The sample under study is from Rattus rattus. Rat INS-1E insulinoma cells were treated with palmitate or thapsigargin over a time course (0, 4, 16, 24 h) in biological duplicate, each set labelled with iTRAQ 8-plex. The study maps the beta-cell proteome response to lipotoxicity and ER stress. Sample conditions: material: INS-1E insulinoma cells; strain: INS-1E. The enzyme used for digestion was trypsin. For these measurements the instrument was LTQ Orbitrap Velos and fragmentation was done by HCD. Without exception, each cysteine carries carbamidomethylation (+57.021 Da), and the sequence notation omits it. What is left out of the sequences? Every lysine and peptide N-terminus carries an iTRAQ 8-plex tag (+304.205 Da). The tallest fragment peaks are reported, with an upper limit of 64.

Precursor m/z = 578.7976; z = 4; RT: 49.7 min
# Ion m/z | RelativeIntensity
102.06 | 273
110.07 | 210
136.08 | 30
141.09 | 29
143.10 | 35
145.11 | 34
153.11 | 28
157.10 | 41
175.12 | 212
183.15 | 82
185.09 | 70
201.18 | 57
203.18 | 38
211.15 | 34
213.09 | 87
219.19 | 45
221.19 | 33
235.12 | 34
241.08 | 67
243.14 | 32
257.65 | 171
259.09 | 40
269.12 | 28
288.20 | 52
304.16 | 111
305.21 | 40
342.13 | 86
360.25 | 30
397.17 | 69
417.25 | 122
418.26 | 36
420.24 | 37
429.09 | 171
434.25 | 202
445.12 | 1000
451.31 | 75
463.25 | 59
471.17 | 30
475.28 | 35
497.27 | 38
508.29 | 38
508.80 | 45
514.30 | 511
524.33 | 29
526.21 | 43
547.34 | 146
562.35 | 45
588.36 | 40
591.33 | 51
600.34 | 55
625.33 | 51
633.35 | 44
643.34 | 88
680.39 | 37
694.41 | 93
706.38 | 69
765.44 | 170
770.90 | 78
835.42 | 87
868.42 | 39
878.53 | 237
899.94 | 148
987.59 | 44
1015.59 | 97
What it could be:
#1 ELFALHPSPDEEEPIER	99%
Modifications: only the fixed ones | Chemical formula: C96[13C]7H158N25[15N]O34 | Precursor mass error: -1.1 ppm | Share of listed intensity explained: 66% | Bond coverage: 14 of 16 | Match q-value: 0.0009 | Neutral mass: 2311.161 Da
Peak assignments:
102.06 E immonium
110.07 H immonium
157.10 internal-PS-CO
175.12 y1+
183.15 internal-PI-CO
185.09 internal-PS
211.15 internal-PI
213.09 internal-PD
235.12 internal-HP
241.08 internal-EE-H2O
243.14 internal-IE
257.65 y4++
259.09 internal-EE
304.16 y2+
305.21 whole tag
342.13 internal-PDE
397.17 internal-PSPD
417.25 y3+
434.25 b1+
471.17 internal-PDEE
497.27 y4-NH3+
508.29 b6++
508.80 b6++ iso1
514.30 y4+
526.21 internal-PSPDE
547.34 b2+
591.33 b8-H2O++
600.34 b8++
625.33 y5-H2O+
643.34 y5+
694.41 b3+
706.38 b10++
765.44 b4+
770.90 b11++
835.42 b12++
878.53 b5+
899.94 b13++
987.59 a6+
1015.59 b6+